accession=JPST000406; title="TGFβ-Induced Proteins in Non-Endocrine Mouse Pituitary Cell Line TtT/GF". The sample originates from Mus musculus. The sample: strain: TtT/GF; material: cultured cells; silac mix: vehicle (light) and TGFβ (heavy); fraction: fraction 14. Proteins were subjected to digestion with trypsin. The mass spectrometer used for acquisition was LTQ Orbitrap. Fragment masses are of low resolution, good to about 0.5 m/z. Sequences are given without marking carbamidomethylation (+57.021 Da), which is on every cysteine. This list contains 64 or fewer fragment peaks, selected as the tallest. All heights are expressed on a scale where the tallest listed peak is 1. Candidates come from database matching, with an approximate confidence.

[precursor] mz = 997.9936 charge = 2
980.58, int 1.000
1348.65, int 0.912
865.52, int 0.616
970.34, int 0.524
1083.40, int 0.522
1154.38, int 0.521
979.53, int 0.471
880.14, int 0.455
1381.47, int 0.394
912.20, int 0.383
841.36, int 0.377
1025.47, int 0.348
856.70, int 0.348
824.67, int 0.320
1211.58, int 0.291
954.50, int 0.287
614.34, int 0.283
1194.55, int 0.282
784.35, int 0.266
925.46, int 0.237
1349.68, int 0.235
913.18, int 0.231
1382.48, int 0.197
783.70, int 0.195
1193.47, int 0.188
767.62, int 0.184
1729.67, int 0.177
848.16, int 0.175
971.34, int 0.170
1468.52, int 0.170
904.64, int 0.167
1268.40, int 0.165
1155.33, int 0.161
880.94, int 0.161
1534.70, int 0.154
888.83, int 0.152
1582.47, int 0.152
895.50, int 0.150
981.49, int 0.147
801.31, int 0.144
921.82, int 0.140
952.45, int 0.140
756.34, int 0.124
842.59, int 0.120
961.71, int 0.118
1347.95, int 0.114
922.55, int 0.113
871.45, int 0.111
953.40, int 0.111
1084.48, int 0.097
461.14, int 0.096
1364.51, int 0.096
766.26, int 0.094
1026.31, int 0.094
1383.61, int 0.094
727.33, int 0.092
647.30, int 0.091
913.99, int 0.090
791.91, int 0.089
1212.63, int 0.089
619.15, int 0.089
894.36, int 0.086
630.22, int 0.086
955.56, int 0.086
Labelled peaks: b4 461.14 | y5 614.34 | a5 619.15 | b5-17 630.22 | b5 647.30 | y6 727.33 | a6 756.34 | b6-18 766.26 | b6 784.35 | b13^2 791.91 | y13^2 824.67 | y7 841.36 | b14^2 865.52 | y14^2 888.83 | b7-18 894.36 | b7 912.20 | b7 isotope 913.18 | y8-18 952.45 | y15^2 954.50 | y8 970.34 | y8 isotope 971.34 | b8 1025.47 | b8 isotope 1026.31 | y9 1083.40 | y9 isotope 1084.48 | b9 1154.38 | b9 isotope 1155.33 | y10-18 1193.47 | y10-17 1194.55 | y10 1211.58 | y10 isotope 1212.63 | b10 1268.40 | y11 1348.65 | y11 isotope 1349.68 | b11-17 1364.51 | b11 1381.47 | b11 isotope 1382.48 | b12 1468.52 | y12 1534.70 | b13 1582.47 | b14 1729.67
Top candidate: SMQNWHQLENLSNFIK(+6), 0.99
PTMs: a heavy SILAC label on K16
Calculated monoisotopic mass: 1993.9776 Da
Bond coverage: 14 of 15
Protein match: Calponin-2 (Cnn2, Q08093)
Location: 78-93
Observed mass: 1993.973 Da
Stretches of unproven order: I15-K16